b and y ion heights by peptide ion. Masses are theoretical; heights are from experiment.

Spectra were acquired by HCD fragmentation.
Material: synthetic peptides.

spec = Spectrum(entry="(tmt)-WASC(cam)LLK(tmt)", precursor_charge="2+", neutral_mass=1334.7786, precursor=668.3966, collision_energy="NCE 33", msms={
    376.2757: (100, "y1"),
    416.2495: (99, "b1"),
    487.2866: (60, "b2"),
    489.3598: (46, "y2"),
    574.3187: (32, "b3"),
    602.4438: (23, "y3"),
    734.3493: (29, "b4"),
    762.4745: (26, "y4"),
    847.4333: (37, "b5"),
    849.5065: (56, "y5"),
    920.5436: (74, "y6"),
    960.5175: (26, "b6")
})

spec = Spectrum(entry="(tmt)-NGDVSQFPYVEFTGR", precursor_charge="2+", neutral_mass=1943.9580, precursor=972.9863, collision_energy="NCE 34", msms={
    175.1190: (14, "y1"),
    232.1404: (5, "y2"),
    333.1881: (7, "y3"),
    344.2131: (25, "b1"),
    401.2346: (9, "b2"),
    480.2565: (34, "y4"),
    516.2615: (100, "b3"),
    609.2991: (13, "y5"),
    615.3300: (25, "b4"),
    702.3620: (16, "b5"),
    708.3675: (7, "y6"),
    830.4205: (43, "b6"),
    871.4308: (3, "y7"),
    968.4836: (50, "y8"),
    977.4890: (59, "b7"),
    1115.5520: (21, "y9"),
    1237.6051: (9, "b9"),
    1243.6106: (7, "y10"),
    1330.6426: (26, "y11"),
    1336.6735: (9, "b10"),
    1429.7111: (40, "y12"),
    1465.7161: (7, "b11"),
    1544.7380: (4, "y13"),
    1601.7594: (9, "y14"),
    1770.8536: (3, "b14")
})

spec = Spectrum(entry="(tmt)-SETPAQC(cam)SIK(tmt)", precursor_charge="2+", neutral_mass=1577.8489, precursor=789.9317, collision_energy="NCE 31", msms={
    317.2022: (18, "b1"),
    376.2757: (61, "y1"),
    446.2448: (51, "b2"),
    489.3598: (13, "y2"),
    516.7891: (14, "y7++"),
    547.2925: (92, "b3"),
    567.3129: (5, "y8++"),
    576.3918: (19, "y3"),
    715.3824: (6, "b5"),
    736.4225: (31, "y4"),
    843.4410: (22, "b6"),
    864.4811: (16, "y5"),
    1003.4716: (13, "b7"),
    1032.5709: (100, "y7"),
    1090.5037: (17, "b8"),
    1133.6187: (42, "y8"),
    1203.5876: (26, "b9"),
    1262.6613: (14, "y9")
})

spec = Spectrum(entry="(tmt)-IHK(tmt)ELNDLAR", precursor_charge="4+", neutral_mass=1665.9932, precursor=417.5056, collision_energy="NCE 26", msms={
    175.1190: (19, "y1"),
    180.1237: (1, "y3++"),
    240.6602: (40, "b2++"),
    246.1561: (25, "y2"),
    279.8619: (28, "b3+++"),
    294.6586: (2, "y5++"),
    322.8761: (100, "b4+++"),
    343.2543: (15, "b1"),
    359.2401: (31, "y3"),
    360.5708: (40, "b5+++"),
    398.5851: (27, "b6+++"),
    419.2892: (30, "b3++"),
    436.9274: (40, "b7+++"),
    442.2560: (2, "y9+++"),
    474.2671: (36, "y4"),
    480.3132: (3, "b2"),
    483.8105: (72, "b4++"),
    540.3525: (17, "b5++"),
    588.3100: (59, "y5"),
    594.3509: (10, "y8++"),
    597.3740: (7, "b6++"),
    654.8875: (16, "b7++"),
    701.3940: (13, "y6"),
    830.4366: (4, "y7")
})

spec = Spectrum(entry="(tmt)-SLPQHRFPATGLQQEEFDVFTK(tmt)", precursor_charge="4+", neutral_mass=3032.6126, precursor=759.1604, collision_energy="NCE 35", msms={
    317.2022: (7, "b1"),
    376.2757: (80, "y1"),
    430.2863: (10, "b2"),
    474.5999: (7, "b11+++"),
    474.7825: (10, "b6++"),
    477.3234: (67, "y2"),
    548.3167: (13, "b7++"),
    554.9808: (17, "b13+++"),
    597.6669: (10, "b14+++"),
    624.3918: (100, "y3"),
    632.3616: (17, "b9++"),
    640.6812: (13, "b15+++"),
    682.8854: (13, "b10++"),
    683.6954: (3, "b16+++"),
    711.3962: (63, "b11++"),
    723.4603: (33, "y4"),
    767.9382: (70, "b12++"),
    771.0605: (10, "b18+++"),
    831.9675: (73, "b13++"),
    838.4872: (30, "y5"),
    895.9968: (23, "b14++"),
    960.5181: (33, "b15++"),
    985.5556: (20, "y6"),
    1025.0394: (20, "b16++"),
    1114.5981: (10, "y7"),
    1156.0870: (23, "b18++")
})

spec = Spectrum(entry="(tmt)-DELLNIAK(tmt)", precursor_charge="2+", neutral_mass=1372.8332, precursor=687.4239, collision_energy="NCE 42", msms={
    345.1971: (78, "b1"),
    376.2757: (58, "y1"),
    447.3128: (50, "y2"),
    474.2397: (100, "b2"),
    560.3969: (13, "y3"),
    587.3238: (54, "b3"),
    674.4398: (18, "y4"),
    700.4079: (30, "b4"),
    787.5239: (9, "y5"),
    814.4508: (41, "b5"),
    900.6080: (4, "y6"),
    927.5349: (9, "b6"),
    998.5720: (4, "b7"),
    1029.6505: (2, "y7")
})

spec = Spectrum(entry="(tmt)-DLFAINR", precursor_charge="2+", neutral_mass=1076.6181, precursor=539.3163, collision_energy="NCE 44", msms={
    175.1190: (86, "y1"),
    289.1619: (5, "y2"),
    345.1971: (100, "b1"),
    402.2459: (2, "y3"),
    458.2812: (28, "b2"),
    473.2831: (8, "y4"),
    605.3496: (34, "b3"),
    620.3515: (9, "y5"),
    676.3867: (28, "b4"),
    733.4355: (43, "y6"),
    789.4708: (2, "b5")
})

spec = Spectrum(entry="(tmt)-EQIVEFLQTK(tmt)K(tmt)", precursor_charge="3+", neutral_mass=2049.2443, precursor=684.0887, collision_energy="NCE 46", msms={
    359.2128: (56, "b1"),
    367.2704: (2, "y2++"),
    376.2757: (31, "y1"),
    417.7943: (4, "y3++"),
    487.2714: (100, "b2"),
    538.3656: (4, "y5++"),
    600.3555: (60, "b3"),
    611.8998: (3, "y6++"),
    699.4238: (39, "b4"),
    733.5336: (10, "y2"),
    828.4664: (60, "b5"),
    834.5813: (13, "y3"),
    846.5267: (1, "y10++"),
    962.6399: (10, "y4"),
    975.5349: (25, "b6"),
    1075.7240: (7, "y5"),
    1088.6189: (11, "b7"),
    1216.6775: (6, "b8"),
    1222.7924: (5, "y6"),
    1317.7252: (1, "b9"),
    1351.8350: (4, "y7"),
    1450.9033: (3, "y8")
})

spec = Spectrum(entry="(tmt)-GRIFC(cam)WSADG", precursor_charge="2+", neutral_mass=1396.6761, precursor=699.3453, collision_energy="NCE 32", msms={
    191.0663: (8, "y2"),
    262.1034: (3, "y3"),
    349.1354: (2, "y4"),
    432.2416: (6, "b5++"),
    443.2928: (4, "b2"),
    525.2812: (7, "b6++"),
    535.2147: (2, "y5"),
    556.3768: (1, "b3"),
    568.7972: (24, "b7++"),
    604.3158: (17, "b8++"),
    661.8293: (100, "b9++"),
    703.4453: (3, "b4"),
    863.4759: (2, "b5"),
    1136.5873: (2, "b7")
})

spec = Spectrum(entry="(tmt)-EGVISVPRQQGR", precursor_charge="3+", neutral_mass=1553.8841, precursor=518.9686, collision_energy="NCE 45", msms={
    175.1190: (29, "y1"),
    232.1404: (7, "y2"),
    359.2128: (14, "b1"),
    360.1990: (8, "y3"),
    371.2094: (10, "y6++"),
    416.2343: (47, "b2"),
    420.7436: (3, "y7++"),
    464.2596: (4, "y8++"),
    488.2576: (12, "y4"),
    515.3027: (100, "b3"),
    520.8016: (4, "y9++"),
    534.3242: (2, "b8++"),
    570.3358: (1, "y10++"),
    598.8466: (12, "y11++"),
    628.3867: (38, "b4"),
    690.8935: (2, "b11++"),
    715.4188: (28, "b5"),
    741.4114: (5, "y6"),
    814.4872: (3, "b6"),
    927.5119: (3, "y8"),
    1040.5959: (5, "y9"),
    1196.6858: (2, "y11")
})

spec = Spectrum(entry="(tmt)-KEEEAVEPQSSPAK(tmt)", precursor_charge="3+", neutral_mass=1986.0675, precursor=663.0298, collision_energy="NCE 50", msms={
    244.1575: (2, "b2++"),
    272.6864: (8, "y3++"),
    373.2001: (1, "b4++"),
    376.2757: (74, "y1"),
    447.3128: (44, "y2"),
    487.3078: (70, "b2"),
    544.3656: (89, "y3"),
    616.3503: (66, "b3"),
    631.3976: (24, "y4"),
    718.4297: (40, "y5"),
    745.3929: (100, "b4"),
    815.4121: (3, "y13++"),
    816.4301: (55, "b5"),
    846.4882: (3, "y6"),
    915.4985: (8, "b6"),
    943.5410: (5, "y7"),
    1044.5410: (3, "b7")
})

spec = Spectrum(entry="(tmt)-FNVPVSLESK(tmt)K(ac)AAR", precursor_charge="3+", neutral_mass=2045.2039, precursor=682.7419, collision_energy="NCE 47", msms={
    175.1190: (38, "y1"),
    246.1561: (7, "y2"),
    317.1932: (8, "y3"),
    377.2386: (45, "b1"),
    466.2979: (5, "y6++"),
    487.2987: (6, "y4"),
    491.2816: (100, "b2"),
    590.3500: (44, "b3"),
    630.8773: (1, "y9++"),
    687.4027: (3, "b4"),
    728.9379: (4, "y11++"),
    786.4711: (4, "b5"),
    844.5566: (1, "y5"),
    873.5032: (3, "b6"),
    931.5886: (5, "y6"),
    1060.6312: (2, "y7"),
    1173.7153: (2, "y8"),
    1260.7473: (4, "y9"),
    1359.8157: (1, "y10"),
    1456.8685: (7, "y11")
})